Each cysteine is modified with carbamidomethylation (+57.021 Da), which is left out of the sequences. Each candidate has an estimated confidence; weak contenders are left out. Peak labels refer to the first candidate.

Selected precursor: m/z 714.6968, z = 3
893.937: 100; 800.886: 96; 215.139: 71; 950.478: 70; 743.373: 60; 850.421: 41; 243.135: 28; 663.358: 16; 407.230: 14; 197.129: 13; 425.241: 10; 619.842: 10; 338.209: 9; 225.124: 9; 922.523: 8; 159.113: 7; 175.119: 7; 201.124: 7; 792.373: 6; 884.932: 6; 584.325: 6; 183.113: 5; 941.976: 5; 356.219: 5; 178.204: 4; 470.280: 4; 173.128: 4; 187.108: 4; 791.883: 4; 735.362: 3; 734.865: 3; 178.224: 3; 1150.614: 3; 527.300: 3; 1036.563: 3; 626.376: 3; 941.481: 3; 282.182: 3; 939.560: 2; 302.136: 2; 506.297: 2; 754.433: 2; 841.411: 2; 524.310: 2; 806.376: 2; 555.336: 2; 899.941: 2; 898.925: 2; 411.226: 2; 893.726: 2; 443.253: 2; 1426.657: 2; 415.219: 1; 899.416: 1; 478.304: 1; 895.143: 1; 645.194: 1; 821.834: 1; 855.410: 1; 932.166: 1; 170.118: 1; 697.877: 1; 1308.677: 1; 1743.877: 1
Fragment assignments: 175.119 y1, 939.560 y8, 470.280 y8²⁺, 527.300 y9²⁺, 584.325 y10²⁺, 619.842 y11²⁺, 663.358 y12²⁺, 743.373 y13²⁺, 800.886 y14²⁺, 850.421 y15²⁺, 893.937 y16²⁺, 950.478 y17²⁺, 243.135 b2, 356.219 b3, 443.253 b4, 555.336 y4-NH3, 626.376 y5-NH3, 754.433 y6-NH3, 922.523 y8-NH3, 1036.563 y9-NH3, 1150.614 y10-NH3, 1308.677 y12-NH3, 734.865 y13-NH3²⁺, 791.883 y14-H2O²⁺, 792.373 y14-NH3²⁺, 841.411 y15-H2O²⁺, 884.932 y16-H2O²⁺, 941.481 y17-H2O²⁺, 225.124 b2-H2O, 338.209 b3-H2O, 425.241 b4-H2O, 524.310 b5-H2O, 215.139 a2, 159.113 int(SV-CO), 173.128 int(LS-CO), 183.113 int(LS-H2O), 187.108 int(SV), 201.124 int(LS), 302.136 int(SVD), 415.219 int(LSVD), 735.362 y13-NH3²⁺ 13C, 941.976 y17-H2O²⁺ 13C
Top candidate: EILSVDCSANNPAQAQLRR (prob. 99%)
Modifications: only the fixed ones
Calculated mass: 2141.0647 Da
Backbone bonds with an ion: 11 of 18
Protein match: Clusterin (CLU, A0A5F7ZJ02)
Organism: Macaca mulatta

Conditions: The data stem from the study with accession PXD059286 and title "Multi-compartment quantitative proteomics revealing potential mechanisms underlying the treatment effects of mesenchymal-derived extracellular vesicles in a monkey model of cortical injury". The sample was obtained from Macaca mulatta. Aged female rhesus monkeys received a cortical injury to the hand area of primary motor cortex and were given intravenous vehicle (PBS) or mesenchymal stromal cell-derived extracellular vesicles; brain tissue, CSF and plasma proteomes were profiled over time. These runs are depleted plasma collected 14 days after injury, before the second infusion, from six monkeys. The digestion used trypsin. Measured on Orbitrap Fusion Lumos (HCD).